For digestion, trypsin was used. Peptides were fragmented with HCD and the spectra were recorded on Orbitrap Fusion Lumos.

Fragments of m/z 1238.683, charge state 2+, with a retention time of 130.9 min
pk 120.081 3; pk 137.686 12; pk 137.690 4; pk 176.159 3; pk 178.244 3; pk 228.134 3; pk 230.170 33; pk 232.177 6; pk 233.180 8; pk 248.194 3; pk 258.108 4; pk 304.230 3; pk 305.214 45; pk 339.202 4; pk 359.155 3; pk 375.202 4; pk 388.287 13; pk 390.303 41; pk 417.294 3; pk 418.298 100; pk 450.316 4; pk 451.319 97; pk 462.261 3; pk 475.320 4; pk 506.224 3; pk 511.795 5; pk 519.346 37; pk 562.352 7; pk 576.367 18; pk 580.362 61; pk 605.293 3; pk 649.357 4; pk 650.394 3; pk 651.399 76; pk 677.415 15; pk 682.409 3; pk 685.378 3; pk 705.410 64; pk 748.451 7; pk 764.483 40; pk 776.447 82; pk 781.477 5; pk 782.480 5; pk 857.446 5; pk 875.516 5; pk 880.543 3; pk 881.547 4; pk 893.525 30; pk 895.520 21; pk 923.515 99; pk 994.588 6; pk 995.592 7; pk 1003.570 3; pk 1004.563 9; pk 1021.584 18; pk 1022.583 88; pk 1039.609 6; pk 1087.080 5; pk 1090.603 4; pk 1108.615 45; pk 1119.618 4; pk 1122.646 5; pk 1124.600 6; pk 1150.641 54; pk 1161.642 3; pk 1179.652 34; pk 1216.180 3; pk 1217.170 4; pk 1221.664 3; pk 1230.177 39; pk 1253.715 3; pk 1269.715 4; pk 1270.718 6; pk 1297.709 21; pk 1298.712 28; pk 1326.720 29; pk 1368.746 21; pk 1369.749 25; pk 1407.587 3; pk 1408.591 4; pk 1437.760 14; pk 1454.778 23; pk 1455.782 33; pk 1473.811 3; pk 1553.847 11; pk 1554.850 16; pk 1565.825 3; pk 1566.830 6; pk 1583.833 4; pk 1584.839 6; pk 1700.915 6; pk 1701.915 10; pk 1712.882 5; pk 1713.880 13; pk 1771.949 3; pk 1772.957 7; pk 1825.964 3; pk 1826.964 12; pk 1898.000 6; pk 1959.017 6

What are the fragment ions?
418.298 b1 | 923.515 b6 | 451.319 y1 | 1022.583 b7 | 776.447 b5 | 651.399 y3 | 705.410 b4 | 580.362 y2 | 1150.641 b8 | 1108.615 y7 | 305.214 intact tag | 390.303 a1 | 764.483 y4 | 1230.177 p-NH3++ | 519.346 b2 | 1179.652 y8 | 1455.782 b11 | 893.525 y5 | 1326.720 y9 | 1298.712 b9 iso1 | 1369.749 b10 iso1 | 1454.778 y10 | 1297.709 b9 | 895.520 a6 | 1368.746 b10 | 1021.584 y6 | 576.367 b3 | 1554.850 y11 iso1 | 677.415 a4 | 1437.760 b11-H2O | 1553.847 y11 | 1701.915 y12 iso1 | 1004.563 b7-H2O | 748.451 a5 | 995.592 a7 iso1 | 562.352 y2-H2O | 994.588 a7 | 1584.839 b12 iso1 | 1270.718 a9 iso1 | 1700.915 y12 | 1122.646 a8 | 875.516 y5-H2O | 1712.882 b13 | 258.108 int. QE | 1269.715 a9 | 1090.603 y7-H2O | 375.202 int. FVQ | 1583.833 b12 | 1003.570 y6-H2O | 1825.964 b14 | 1771.949 y13 | 1161.642 y8-H2O | 359.155 int. TGEA | 120.081 imm(F) | 228.134 int. VQ | 1565.825 b12-H2O

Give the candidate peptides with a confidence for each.
[TMTpro]-ITGEAFVQFASQELAEK[TMTpro] (0.99)

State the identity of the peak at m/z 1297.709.
m/z 1297.709 is identified as b9, representing the first 9 residues (ITGEAFVQF), charge 1+.